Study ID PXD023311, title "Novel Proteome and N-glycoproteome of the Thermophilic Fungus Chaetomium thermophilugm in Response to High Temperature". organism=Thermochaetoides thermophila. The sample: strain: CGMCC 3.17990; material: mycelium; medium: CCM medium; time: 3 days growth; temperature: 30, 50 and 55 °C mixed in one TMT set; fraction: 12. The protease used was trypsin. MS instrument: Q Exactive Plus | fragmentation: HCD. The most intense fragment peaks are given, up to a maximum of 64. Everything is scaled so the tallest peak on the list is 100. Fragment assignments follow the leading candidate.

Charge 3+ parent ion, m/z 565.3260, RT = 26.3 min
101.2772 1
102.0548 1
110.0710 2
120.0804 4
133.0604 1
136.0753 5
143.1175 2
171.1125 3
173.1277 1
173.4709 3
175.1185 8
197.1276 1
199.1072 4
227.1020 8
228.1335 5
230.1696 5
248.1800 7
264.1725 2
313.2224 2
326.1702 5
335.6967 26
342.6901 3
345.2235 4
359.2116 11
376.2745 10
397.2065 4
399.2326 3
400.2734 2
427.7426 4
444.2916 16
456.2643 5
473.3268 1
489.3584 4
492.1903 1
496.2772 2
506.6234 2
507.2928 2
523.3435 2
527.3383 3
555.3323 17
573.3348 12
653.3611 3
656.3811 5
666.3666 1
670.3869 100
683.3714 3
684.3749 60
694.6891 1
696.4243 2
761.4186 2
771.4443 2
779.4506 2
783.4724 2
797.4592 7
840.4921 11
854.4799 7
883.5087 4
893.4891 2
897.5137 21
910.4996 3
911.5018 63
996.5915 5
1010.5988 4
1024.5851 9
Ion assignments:
102.0548	Imm-E
143.1175	int. LG-CO
171.1125	int. LG
175.1185	y1
197.1276	int. PV
199.1072	int. PE-CO
227.1020	int. PE
228.1335	int. LGG
230.1696	whole tag
326.1702	int. PVE
335.6967	y6^2
345.2235	y3
359.2116	b1
397.2065	int. GLPE
444.2916	y4
456.2643	b2
496.2772	int. PVELG
527.3383	a3
555.3323	b3
573.3348	y5
653.3611	y6-NH3
656.3811	a4
666.3666	b4-H2O
670.3869	y6
684.3749	b4
779.4506	b5-H2O
783.4724	y7
797.4592	b5
840.4921	y8
854.4799	b6
883.5087	a7
893.4891	b7-H2O
897.5137	y9
911.5018	b7
996.5915	a8
1010.5988	y10
1024.5851	b8
Proposed sequence: [TMT6plex]-EPVELGGLPEVAVR - near certain, 99%
Modified residues: a TMT 6/10/11-plex tag on the N-terminus | Precursor mass error: -3.0 ppm | Bonds covered: 12 of 13 | Protein match: Putative thiamin pyrophosphate binding protein (CTHT_0021400, G0S3I7) | Cleavage: one end was not made by the enzyme | Order not shown by the fragments: A12-V13